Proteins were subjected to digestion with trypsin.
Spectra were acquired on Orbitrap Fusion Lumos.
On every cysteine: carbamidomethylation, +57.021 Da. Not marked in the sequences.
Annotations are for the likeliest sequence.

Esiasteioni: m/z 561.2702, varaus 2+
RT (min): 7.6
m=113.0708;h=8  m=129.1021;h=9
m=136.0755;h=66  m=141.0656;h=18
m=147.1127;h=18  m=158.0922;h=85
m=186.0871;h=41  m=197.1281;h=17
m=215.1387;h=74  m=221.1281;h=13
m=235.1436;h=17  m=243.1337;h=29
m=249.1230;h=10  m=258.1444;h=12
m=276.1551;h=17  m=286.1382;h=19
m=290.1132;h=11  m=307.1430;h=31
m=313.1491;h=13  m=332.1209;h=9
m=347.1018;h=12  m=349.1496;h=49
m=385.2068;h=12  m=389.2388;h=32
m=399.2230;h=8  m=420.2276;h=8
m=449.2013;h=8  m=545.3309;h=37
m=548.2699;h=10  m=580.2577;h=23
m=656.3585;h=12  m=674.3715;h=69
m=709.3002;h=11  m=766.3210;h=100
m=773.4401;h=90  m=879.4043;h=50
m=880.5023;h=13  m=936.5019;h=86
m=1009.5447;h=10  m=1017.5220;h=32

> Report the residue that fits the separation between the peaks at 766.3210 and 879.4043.
The residue mass of leucine or isoleucine (L/I) is 113.0841, which matches the gap of 113.0833.

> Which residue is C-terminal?
K = lysine.

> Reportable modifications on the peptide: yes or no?
No.

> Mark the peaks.
129.1021 is y1-18, 147.1127 is y1, 215.1387 is a2, 243.1337 is b2, 290.1132 is y2-17, 307.1430 is y2, 347.1018 is int GEC, 420.2276 is y3, 580.2577 is y4, 709.3002 is y5, 766.3210 is y6, 879.4043 is y7

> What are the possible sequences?
EIIGECICK
Posterior probability: 99%

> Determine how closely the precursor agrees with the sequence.
Theoretical m/z = 561.2701, thus error = +0.2 ppm.

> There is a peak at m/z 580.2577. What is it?
The identity of the m/z 580.2577 peak is y4: the last 4 residues (CICK), charge 1+.

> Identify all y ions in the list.
y1, y2, y3, y4, y5, y6 and y7.

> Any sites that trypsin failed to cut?
Missed cleavages: none.